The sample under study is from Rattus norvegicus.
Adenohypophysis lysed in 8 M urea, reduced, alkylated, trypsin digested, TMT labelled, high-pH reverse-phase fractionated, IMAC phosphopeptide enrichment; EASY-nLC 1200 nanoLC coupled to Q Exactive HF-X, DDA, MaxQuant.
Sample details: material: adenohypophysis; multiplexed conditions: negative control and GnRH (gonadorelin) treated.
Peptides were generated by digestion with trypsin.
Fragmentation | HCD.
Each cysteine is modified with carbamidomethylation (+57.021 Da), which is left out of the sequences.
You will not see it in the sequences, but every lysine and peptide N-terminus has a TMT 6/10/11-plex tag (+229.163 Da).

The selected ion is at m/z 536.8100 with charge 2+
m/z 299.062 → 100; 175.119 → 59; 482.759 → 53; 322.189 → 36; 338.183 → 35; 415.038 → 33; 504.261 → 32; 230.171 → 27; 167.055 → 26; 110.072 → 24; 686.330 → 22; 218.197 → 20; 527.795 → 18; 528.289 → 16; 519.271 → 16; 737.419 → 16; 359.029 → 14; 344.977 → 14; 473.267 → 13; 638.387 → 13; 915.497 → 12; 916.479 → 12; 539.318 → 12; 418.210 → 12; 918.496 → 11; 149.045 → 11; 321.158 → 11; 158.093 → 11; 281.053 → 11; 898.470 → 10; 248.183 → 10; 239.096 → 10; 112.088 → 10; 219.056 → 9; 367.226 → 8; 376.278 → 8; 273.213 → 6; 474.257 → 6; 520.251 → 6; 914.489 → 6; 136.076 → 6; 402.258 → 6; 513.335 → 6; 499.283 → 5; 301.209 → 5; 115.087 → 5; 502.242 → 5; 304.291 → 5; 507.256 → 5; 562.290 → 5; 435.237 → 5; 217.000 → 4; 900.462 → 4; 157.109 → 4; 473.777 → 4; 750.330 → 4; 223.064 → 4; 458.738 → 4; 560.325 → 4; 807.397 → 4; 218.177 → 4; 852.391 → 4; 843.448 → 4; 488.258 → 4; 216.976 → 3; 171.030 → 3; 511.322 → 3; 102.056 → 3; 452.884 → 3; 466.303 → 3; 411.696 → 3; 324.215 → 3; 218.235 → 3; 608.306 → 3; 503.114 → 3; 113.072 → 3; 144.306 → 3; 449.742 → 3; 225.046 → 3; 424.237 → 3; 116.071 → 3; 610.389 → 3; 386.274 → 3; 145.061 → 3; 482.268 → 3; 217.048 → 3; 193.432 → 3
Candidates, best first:
1. ATHVPYR [95%]
Calculated monoisotopic mass: 1071.6028 Da; Precursor mass error: +2.4 ppm; Matched intensity: 26%; Precursor neutral mass: 1071.605 Da
Explained peaks: imm. H (110.072); imm. R-NH3 (112.088); imm. Y (136.076); y1-H2O (157.109); y1-NH3 (158.093); y1 (175.119); intact tag (230.171); a1 (273.213); b1 (301.209); y2-NH3 (321.158); y2 (338.183); b2 (402.258); y3-NH3 (418.210); y3 (435.237); a3 (511.322); b3 (539.318); a4 (610.389); b4 (638.387)